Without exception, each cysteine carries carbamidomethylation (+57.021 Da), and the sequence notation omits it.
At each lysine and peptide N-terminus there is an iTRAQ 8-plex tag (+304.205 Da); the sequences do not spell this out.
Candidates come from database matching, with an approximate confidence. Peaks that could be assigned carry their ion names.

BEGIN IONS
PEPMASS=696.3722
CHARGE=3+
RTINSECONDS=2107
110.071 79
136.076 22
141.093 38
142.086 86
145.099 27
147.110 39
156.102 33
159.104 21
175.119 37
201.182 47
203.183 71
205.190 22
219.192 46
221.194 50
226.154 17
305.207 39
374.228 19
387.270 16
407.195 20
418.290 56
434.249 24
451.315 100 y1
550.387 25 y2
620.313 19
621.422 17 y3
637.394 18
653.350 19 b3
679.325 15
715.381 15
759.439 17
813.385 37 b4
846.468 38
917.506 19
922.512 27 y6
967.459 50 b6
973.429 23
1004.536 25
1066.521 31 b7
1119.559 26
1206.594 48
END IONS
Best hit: SFNCPGVVGEDAVK
P(correct): 99%
Mods: only the fixed ones | Error: -1.5 ppm | Matched intensity: 22% | Source protein: Phosphotransferase (B1N691) | Location: 171-184 | Organism: Penaeus vannamei | Measured neutral mass: 2086.095 Da | Order not fixed by the main ion series: S1-N3, P5-G6, G9-D11

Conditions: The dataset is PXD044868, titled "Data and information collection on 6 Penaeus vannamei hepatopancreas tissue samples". Organism: Penaeus vannamei. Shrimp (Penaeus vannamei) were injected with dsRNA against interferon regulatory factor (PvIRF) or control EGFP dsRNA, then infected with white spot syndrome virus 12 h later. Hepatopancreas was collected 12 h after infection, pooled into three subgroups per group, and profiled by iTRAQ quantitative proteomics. Experimental condition: material: hepatopancreas; treatment: white spot syndrome virus infection; time: 12 h post infection. Peptides were generated by digestion with trypsin. Source instrument: Q Exactive HF.